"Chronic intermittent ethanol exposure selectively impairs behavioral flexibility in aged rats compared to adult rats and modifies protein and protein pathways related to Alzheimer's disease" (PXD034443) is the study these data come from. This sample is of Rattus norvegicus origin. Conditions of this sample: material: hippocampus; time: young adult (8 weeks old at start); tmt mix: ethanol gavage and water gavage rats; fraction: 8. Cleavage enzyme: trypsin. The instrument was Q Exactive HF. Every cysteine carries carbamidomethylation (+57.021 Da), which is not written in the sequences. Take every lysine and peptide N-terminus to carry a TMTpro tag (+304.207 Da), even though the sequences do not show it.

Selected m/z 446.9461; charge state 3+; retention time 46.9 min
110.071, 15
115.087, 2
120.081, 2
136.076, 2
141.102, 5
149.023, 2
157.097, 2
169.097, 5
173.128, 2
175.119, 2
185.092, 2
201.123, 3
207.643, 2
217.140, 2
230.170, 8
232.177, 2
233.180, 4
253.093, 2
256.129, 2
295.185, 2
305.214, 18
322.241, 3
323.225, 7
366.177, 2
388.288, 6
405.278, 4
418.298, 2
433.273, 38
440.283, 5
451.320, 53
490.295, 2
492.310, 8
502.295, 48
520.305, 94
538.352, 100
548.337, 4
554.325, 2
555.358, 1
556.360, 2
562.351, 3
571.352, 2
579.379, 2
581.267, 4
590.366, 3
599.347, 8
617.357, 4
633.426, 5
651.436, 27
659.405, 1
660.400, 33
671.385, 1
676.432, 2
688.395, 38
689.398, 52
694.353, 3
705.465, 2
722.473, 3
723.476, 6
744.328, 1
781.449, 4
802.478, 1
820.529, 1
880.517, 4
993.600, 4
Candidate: QSPALSK
Match confidence: 99%
Calculated mass: 1337.8164 Da; Precursor error: +0.1 ppm; Matched intensity: 74%; Organism: Rattus norvegicus; Measured neutral mass: 1337.816 Da; Order taken from the database: none
Peak assignments:
m/z 451.32: y1
m/z 538.35: y2
m/z 651.44: y3
m/z 722.47: y4
m/z 433.27: b1
m/z 520.31: b2
m/z 617.36: b3
m/z 688.40: b4
m/z 633.43: y3-H2O
m/z 502.30: b2-H2O
m/z 599.35: b3-H2O
m/z 405.28: a1
m/z 492.31: a2
m/z 660.40: a4
m/z 141.10: internal-PA-CO
m/z 157.10: internal-SP-CO
m/z 169.10: internal-PA
m/z 173.13: internal-LS-CO
m/z 185.09: internal-SP
m/z 201.12: internal-LS
m/z 256.13: internal-SPA
m/z 305.21: intact tag